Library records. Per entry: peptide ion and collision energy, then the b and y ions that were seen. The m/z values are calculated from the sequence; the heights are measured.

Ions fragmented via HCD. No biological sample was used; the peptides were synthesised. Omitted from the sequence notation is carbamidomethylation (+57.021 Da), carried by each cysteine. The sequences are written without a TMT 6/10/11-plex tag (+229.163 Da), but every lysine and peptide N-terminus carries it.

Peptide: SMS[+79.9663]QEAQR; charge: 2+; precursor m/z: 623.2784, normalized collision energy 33
175.119 999 y1
303.178 250 y2
317.202 180 b1
374.215 739 y3
448.243 230 b2
503.257 170 y4
631.316 809 y5
872.342 220 b5
1071.438 230 b7

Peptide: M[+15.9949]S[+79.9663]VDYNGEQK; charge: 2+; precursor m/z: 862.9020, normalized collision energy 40
376.276 999 y1
377.206 180 b1
504.334 769 y2
633.377 200 y3
690.398 599 y4
804.441 390 y5
967.505 869 y6
1082.532 360 y7
1181.600 250 y8

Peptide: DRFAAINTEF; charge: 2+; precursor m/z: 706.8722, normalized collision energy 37
166.086 300 y1
295.129 30 y2
345.197 160 b1
395.724 450 b5++
396.177 40 y3
452.266 310 b6++
501.298 140 b2
509.288 999 b7++
559.811 320 b8++
624.333 380 b9++
719.404 160 b4
790.441 549 b5
903.525 310 b6
1017.568 430 b7
1068.547 120 y9
1118.616 50 b8
1247.658 70 b9

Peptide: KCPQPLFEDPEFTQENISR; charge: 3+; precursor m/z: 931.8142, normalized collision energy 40
175.119 200 y1
262.151 80 y2
294.218 70 b1++
374.233 350 b2++
375.235 80 y3
422.759 80 b3++
486.789 999 b4++
489.278 200 y4
535.315 110 b5++
587.428 240 b1
591.857 200 b6++
618.321 60 y5
665.391 60 b7++
729.913 30 b8++
746.379 70 y6
747.459 80 b2
787.426 150 b9++
844.512 10 b3
847.427 120 y7
972.570 180 b4
994.495 190 y8
1123.538 80 y9
1182.707 10 b6
1220.591 829 y10
1335.618 40 y11
1464.660 30 y12
1611.729 20 y13

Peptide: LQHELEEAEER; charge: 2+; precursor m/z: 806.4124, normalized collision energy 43
175.119 999 y1
304.162 889 y2
343.254 829 b1
425.753 250 b5++
433.204 50 y3
471.313 869 b2
490.274 260 b6++
504.241 460 y4
554.795 120 b7++
608.372 380 b3
633.284 290 y5
737.414 460 b4
762.326 160 y6
850.498 130 b5
875.411 350 y7
979.541 90 b6
1004.453 240 y8
1108.584 120 b7
1141.512 190 y9
1179.621 50 b8
1269.571 70 y10

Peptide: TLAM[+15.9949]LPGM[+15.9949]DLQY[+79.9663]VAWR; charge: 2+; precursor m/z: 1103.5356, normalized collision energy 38
175.119 400 y1
331.218 749 b1
361.198 180 y2
432.235 220 y3
444.302 689 b2
515.339 999 b3
531.304 120 y4
662.374 529 b4
716.310 30 y11++
774.333 80 y5
775.459 370 b5
902.392 50 y6
929.533 30 b7
1015.476 569 y7
1130.503 120 y8
1191.595 40 b9
1431.613 80 y11

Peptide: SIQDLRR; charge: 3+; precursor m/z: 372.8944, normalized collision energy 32
166.114 10 y2++
175.119 230 y1
222.656 999 y3++
280.169 20 y4++
317.202 120 b1
331.220 10 y2
400.741 20 y6++
430.286 110 b2
558.345 50 b3
673.372 320 b4

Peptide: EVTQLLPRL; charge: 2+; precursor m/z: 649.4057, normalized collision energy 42
132.102 10 y1
288.203 30 y2
359.213 729 b1
385.256 430 y3
458.281 350 b2
498.340 140 y4
559.329 310 b3
583.858 100 b8++
611.424 70 y5
687.387 999 b4
739.482 60 y6
800.472 569 b5
840.530 130 y7
913.556 170 b6
939.599 170 y8

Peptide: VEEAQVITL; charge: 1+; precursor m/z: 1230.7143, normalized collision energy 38
233.150 20 y2
329.239 220 b1
458.281 330 b2
587.324 529 b3
658.361 500 b4
786.419 999 b5
885.488 300 b6
998.572 70 b7
1099.620 10 b8

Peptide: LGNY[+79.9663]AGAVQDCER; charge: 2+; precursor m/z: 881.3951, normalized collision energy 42
175.119 719 y1
304.162 110 y2
343.254 440 b1
400.276 180 b2
464.192 999 y3
514.319 290 b3
579.219 160 y4
707.278 130 y5
757.348 200 b4
806.346 60 y6
828.385 100 b5
877.383 70 y7
885.407 250 b6
934.405 160 y8
956.444 240 b7
1005.442 130 y9
1055.512 90 b8
1419.536 70 y12

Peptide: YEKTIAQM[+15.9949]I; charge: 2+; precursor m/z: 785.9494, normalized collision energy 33
132.102 10 y1
279.137 110 y2
393.234 70 b1
407.196 30 y3
478.233 30 y4
490.794 120 b4++
522.276 80 b2
547.337 340 b5++
582.855 420 b6++
646.884 999 b7++
720.402 420 b8++
879.534 40 b3
980.582 60 b4
1049.623 20 y7
1093.666 80 b5
1164.703 110 b6
1178.665 20 y8
1292.761 50 b7

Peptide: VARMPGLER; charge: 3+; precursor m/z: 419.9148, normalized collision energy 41
175.119 999 y1
278.692 599 b3++
286.164 110 y5++
304.162 80 y2
329.239 569 b1
344.212 30 b4++
392.739 20 b5++
400.276 440 b2
417.246 80 y3
421.249 270 b6++
429.734 20 y7++
465.253 80 y8++
474.267 519 y4
477.791 50 b7++
571.320 889 y5
702.360 200 y6
929.499 20 y8